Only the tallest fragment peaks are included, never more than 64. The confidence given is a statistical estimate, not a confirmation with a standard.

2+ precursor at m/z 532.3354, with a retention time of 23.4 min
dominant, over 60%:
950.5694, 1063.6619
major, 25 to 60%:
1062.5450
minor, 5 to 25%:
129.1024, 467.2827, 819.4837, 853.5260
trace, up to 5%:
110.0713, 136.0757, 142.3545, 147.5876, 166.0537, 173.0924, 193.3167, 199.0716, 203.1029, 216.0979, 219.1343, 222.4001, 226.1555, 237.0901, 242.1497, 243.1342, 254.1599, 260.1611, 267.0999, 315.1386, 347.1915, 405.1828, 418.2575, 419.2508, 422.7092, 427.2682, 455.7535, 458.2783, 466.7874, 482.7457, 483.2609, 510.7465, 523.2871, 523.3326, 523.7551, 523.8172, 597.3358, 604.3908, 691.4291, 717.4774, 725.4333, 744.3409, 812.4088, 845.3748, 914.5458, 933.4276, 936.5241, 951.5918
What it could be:
1) IPKKHISQI | 99%
Explained intensity: 70% | Bond coverage: 8 of 8 | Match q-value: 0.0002 | Protein: Adenosine 5'-monophosphoramidase HINT1 (HINT1, P49773) | Protein's organism: Homo sapiens | Order not fixed by the main ion series: none
Assigned peaks: Imm-H (110.0713), y2-H2O (242.1497), y2-NH3 (243.1342), y2 (260.1611), y3 (347.1915), y7-H2O++ (418.2575), y7++ (427.2682), b8-NH3++ (458.2783), b8++ (466.7874), y8-NH3++ (467.2827), parent-H2O++ (523.3326), parent-NH3++ (523.8172), y5 (597.3358), b5 (604.3908), internal-PKKHIS (691.4291), b6 (717.4774), y6 (725.4333), y7 (853.5260), b8-H2O (914.5458), y8 (950.5694), parent (1063.6619)

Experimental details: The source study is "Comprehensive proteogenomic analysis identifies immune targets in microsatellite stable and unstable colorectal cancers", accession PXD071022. Sample organism: Homo sapiens. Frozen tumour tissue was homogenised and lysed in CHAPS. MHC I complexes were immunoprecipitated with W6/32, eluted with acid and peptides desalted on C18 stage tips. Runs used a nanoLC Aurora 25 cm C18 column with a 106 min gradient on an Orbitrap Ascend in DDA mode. Conditions of this sample: material: primary tumor tissue (colon); clinical group: colorectal adenocarcinoma; extract: HLA class I peptides (W6/32 immunoprecipitation). No protease digestion was performed before the peptides were measured. Instrument for these spectra: Orbitrap Ascend.